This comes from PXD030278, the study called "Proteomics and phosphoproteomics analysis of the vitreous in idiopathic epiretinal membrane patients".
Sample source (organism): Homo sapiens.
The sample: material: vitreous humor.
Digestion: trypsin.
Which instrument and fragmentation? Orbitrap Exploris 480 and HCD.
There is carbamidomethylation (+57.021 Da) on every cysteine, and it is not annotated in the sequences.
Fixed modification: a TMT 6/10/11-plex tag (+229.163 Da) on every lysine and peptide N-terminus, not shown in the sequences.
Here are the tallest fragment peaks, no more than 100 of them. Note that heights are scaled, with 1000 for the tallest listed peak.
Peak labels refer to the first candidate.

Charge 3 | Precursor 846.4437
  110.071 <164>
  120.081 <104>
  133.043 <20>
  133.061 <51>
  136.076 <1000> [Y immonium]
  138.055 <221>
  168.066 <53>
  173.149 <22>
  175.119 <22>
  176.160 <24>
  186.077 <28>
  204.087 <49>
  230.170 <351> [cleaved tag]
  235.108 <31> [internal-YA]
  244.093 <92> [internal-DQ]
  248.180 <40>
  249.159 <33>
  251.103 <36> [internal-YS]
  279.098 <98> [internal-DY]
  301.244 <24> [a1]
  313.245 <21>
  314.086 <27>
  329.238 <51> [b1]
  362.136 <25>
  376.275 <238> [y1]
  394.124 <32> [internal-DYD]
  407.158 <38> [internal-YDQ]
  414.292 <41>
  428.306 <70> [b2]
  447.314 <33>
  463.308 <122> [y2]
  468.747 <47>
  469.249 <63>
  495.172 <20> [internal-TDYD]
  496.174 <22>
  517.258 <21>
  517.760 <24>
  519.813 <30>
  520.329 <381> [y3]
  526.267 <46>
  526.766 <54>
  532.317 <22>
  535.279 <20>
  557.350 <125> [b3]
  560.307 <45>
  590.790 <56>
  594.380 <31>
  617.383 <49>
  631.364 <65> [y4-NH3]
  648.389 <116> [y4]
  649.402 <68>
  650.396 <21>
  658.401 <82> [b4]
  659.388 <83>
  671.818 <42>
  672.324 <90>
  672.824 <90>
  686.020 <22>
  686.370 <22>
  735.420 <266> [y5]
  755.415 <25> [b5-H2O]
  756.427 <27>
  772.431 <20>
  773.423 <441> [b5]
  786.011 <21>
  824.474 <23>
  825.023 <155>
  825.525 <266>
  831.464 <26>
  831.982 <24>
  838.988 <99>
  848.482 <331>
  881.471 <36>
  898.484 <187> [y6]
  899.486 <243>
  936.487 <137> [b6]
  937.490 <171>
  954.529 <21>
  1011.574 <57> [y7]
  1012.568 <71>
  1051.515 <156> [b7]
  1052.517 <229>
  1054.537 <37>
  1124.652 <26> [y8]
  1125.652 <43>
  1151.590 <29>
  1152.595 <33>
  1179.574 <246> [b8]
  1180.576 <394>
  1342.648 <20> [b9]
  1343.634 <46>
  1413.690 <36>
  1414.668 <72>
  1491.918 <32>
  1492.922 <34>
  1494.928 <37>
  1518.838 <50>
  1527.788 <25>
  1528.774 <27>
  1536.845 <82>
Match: VVETDYDQYALLYSQGSK (very strong, 99%)
Modified residues: only the fixed ones | Elemental formula: C109[13C]8H179N23[15N]2O37 | Monoisotopic mass: 2536.3103 Da | Precursor error: -0.4 ppm | Intensity explained: 49% | Backbone bonds with an ion: 17 of 17 | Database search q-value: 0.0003 | Organism: Homo sapiens | Neutral mass: 2536.309 Da | Order not fixed by the main ion series: none